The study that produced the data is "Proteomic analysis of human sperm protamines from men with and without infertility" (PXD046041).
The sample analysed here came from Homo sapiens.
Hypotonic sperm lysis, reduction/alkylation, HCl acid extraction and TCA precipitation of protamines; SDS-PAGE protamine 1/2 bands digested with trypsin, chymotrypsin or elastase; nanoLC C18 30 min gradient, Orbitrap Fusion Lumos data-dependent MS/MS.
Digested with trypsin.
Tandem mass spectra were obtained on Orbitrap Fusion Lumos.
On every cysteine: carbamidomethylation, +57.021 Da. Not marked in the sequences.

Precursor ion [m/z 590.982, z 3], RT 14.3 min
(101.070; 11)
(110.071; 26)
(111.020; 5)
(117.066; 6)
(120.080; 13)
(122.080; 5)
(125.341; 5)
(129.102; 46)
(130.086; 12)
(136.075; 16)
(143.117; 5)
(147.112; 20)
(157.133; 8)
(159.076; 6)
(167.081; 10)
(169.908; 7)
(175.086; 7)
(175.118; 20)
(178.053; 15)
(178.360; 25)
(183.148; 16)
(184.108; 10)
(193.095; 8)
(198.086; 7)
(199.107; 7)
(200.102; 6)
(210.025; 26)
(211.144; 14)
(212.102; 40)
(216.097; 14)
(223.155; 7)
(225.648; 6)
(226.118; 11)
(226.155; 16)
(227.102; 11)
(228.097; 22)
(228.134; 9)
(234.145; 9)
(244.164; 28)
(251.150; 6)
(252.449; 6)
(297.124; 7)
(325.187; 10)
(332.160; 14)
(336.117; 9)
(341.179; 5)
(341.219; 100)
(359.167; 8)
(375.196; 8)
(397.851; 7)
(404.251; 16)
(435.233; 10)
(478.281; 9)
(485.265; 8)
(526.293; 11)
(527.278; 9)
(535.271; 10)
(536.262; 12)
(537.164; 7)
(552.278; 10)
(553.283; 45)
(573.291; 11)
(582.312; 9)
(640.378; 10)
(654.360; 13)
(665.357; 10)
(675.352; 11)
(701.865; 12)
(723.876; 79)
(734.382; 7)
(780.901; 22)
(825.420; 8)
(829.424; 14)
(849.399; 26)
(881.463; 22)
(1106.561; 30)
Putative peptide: LPNPKDPQFQQHPPK (confidence 99%)
Elemental formula: C81H123N23O22 | Monoisotopic mass: 1769.9213 Da | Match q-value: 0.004 | Source protein: Isoform 3 of Calcium-binding tyrosine phosphorylation-regulated protein (CABYR, O75952-3) | Residues: 227-241 | Species: Homo sapiens | Measured neutral mass: 1769.924 Da | Peptide ends: one end was not made by the enzyme
Annotated peaks:
101.070	immonium Q
110.071	immonium H
120.080	immonium F
129.102	y1-H2O
130.086	y1-NH3
147.112	y1
183.148	a2
211.144	b2
226.155	y2-H2O
244.164	y2
325.187	b3
341.179	int PKD
341.219	y3
478.281	y4
552.278	int PNPKD
553.283	y14+++
665.357	b6
675.352	y11++
723.876	y12++
734.382	y6
780.901	y13++
829.424	y14++
881.463	y7
1106.561	y9